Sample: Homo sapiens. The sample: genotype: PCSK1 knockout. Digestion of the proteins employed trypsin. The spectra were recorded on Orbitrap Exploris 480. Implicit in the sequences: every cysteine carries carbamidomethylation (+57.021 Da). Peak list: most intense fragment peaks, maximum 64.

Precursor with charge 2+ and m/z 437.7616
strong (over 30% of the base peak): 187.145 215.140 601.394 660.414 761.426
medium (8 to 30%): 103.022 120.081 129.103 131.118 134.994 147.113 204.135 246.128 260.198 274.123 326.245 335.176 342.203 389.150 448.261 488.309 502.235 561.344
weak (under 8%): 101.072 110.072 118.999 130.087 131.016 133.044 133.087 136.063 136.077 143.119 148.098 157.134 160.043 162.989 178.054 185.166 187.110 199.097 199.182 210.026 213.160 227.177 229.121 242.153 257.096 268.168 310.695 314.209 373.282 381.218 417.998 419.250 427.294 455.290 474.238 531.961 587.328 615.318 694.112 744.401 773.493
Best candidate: ICLDILK 50%; alternatively LCLDLLK 50%
I/L variants: identical fragment masses.
Annotation (best match):
m/z 761.43: y6
m/z 601.39: y5
m/z 274.12: b2
m/z 502.24: b4
m/z 147.11: y1
m/z 389.15: internal-CLD
m/z 129.10: y1-H2O
m/z 246.13: a2
m/z 488.31: y4
m/z 260.20: y2
m/z 342.20: internal-LDI
m/z 130.09: y1-NH3
m/z 373.28: y3
m/z 615.32: b5
m/z 474.24: a4
m/z 381.22: y6²⁺
m/z 744.40: y6-NH3
m/z 133.04: immonium C(cam)
m/z 455.29: internal-LDIL
m/z 587.33: a5